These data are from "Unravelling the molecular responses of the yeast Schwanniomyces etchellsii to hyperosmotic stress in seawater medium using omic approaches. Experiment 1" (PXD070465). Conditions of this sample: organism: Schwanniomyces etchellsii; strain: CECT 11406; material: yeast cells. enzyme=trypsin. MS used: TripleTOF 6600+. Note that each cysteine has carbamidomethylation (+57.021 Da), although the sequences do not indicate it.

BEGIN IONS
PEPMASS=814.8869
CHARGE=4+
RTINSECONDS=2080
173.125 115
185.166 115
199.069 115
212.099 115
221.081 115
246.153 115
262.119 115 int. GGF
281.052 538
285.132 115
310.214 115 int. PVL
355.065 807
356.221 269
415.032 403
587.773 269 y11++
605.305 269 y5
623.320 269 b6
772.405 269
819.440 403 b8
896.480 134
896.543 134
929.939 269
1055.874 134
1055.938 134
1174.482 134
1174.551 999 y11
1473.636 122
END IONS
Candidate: TGGFLFPVLSESYMNGPDAVPESQGAFSSHK [low, 60%]; alternatively none of these [low, 40%]
Neutral mass: 3255.518 Da